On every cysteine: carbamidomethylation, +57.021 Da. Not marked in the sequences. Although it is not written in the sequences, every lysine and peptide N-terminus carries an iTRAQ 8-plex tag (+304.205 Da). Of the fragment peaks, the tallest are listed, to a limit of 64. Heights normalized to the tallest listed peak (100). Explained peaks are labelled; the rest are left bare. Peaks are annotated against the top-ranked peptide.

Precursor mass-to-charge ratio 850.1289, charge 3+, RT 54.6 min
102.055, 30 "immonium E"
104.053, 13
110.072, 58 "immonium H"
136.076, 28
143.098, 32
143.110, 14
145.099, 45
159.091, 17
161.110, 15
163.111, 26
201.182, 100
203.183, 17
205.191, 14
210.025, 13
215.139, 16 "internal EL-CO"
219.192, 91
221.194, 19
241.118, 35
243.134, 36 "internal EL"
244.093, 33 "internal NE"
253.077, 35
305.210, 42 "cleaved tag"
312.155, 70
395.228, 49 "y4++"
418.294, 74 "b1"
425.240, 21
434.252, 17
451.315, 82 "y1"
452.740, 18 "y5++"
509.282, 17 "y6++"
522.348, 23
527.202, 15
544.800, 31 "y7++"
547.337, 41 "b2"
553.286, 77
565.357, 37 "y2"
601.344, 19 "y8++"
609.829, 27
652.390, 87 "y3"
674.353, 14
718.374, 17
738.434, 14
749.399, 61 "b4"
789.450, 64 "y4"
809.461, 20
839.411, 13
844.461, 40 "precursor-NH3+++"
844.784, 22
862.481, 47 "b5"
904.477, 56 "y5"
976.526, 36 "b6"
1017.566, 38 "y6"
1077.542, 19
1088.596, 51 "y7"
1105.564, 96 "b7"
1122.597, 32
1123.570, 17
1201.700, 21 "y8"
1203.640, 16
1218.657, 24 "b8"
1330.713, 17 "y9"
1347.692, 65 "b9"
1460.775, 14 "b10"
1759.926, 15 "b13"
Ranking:
#1 LESDINELEIALDHSNK (0.99)
Formula: C96[13C]14H182N28[15N]2O38; Monoisotopic mass: 2547.3642 Da; Mass error: +0.3 ppm; Intensity explained: 58%; Bonds covered: 15 of 16; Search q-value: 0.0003; Order taken from the database: S3-D4

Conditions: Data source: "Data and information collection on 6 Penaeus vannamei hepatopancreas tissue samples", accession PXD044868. The sample was taken from Penaeus vannamei. The digestion used trypsin. The experiment used Q Exactive HF as its mass spectrometer.